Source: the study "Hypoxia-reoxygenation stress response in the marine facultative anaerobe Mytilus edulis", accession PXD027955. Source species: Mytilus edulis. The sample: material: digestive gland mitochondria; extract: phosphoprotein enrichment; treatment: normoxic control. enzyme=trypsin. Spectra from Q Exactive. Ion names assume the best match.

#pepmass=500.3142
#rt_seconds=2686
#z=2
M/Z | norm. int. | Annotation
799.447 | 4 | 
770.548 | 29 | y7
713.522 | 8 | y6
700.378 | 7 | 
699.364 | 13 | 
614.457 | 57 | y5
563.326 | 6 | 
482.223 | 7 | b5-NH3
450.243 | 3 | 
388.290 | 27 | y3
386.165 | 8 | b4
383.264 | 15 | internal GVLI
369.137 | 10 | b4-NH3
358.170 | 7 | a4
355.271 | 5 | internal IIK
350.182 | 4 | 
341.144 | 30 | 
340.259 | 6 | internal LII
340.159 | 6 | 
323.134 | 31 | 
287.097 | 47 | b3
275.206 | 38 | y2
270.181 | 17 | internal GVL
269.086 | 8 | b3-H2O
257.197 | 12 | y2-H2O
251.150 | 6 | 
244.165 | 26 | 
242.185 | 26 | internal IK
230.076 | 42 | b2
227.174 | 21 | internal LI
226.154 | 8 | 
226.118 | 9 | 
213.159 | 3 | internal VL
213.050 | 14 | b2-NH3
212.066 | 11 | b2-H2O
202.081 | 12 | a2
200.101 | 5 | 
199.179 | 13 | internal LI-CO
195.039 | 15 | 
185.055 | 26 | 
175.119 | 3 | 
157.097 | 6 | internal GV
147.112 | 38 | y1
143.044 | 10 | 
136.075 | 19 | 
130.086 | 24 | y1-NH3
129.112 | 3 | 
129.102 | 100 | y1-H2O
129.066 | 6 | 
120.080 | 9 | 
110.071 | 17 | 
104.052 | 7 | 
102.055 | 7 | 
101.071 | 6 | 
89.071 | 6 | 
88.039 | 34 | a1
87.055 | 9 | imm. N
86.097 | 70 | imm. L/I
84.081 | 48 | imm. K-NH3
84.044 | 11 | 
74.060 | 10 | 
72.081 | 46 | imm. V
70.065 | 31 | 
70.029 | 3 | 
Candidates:
  DNGVLIIKK | 99%
Molecular formula: C45H82N12O13
Monoisotopic mass: 998.6124 Da
Share of listed intensity explained: 70%
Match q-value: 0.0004
Observed mass: 998.614 Da
Order not fixed by the main ion series: D1-N2